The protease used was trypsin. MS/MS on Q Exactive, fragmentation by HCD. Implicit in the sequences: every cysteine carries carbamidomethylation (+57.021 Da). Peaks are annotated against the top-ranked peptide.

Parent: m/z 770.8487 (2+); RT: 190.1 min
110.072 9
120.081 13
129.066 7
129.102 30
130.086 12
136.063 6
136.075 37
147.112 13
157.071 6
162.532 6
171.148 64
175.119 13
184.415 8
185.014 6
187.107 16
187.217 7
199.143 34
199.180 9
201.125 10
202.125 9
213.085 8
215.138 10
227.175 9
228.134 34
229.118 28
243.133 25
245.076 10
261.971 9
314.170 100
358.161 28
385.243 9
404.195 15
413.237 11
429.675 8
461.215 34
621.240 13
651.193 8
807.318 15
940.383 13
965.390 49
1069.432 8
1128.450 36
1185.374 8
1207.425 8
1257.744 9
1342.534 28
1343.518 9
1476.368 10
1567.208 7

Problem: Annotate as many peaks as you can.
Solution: y1+ +K (147.112); y3+ +PC (404.195); y4+ +G (461.215); y5+ +C (621.240); y6+ +W (807.318); y8+ +SA (965.390); y9+ +Y (1128.450); y11+ +DV (1342.534); b2+ +VV (199.143); b3+ +D (314.170); b4+ +V (413.237); y1-H2O+ (129.102); y1-NH3+ (130.086); a2+ (171.148); a4+ (385.243); imm(Y) (136.075)

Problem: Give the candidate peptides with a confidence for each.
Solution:
1) VVDVYSAWCGPCK (very high, 99%)